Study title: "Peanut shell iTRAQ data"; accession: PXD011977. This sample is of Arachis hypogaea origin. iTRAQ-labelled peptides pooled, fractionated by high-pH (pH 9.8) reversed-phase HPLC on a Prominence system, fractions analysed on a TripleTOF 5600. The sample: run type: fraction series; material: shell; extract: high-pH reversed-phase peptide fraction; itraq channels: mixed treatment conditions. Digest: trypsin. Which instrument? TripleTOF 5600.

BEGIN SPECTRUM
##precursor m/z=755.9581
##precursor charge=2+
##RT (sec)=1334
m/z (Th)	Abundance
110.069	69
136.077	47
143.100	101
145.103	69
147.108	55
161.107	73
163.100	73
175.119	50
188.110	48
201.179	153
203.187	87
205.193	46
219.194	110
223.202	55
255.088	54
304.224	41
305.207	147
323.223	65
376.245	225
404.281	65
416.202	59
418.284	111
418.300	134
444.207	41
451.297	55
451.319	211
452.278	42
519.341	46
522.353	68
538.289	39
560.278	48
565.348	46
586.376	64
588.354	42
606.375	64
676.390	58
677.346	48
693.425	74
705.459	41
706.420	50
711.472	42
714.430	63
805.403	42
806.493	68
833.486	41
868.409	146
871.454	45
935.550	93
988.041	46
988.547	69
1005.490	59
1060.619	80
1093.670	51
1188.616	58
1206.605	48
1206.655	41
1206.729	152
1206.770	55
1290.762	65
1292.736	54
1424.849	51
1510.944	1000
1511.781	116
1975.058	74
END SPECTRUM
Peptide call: (itraq8)-LTSVLQNK(itraq8)
Conf.: almost certain, 98%
PTMs: an iTRAQ 8-plex tag on the N-terminus and an iTRAQ 8-plex tag on K8 | Formula: C53[13C]14H119N17[15N]2O19 | Calculated mass: 1509.9340 Da | Error: -21.4 ppm | Explained intensity: 34% | Cleavages seen: 6 of 7 | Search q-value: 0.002 | Precursor neutral mass: 1509.902 Da | Stretches of unproven order: Q6-N7
Matched peaks:
mz,ion
451.32,y1
693.43,y3
806.49,y4
1093.67,y7
418.30,b1
519.34,b2
606.38,b3
705.46,b4
1060.62,b7
676.39,y3-NH3
588.35,b3-H2O
1510.94,prec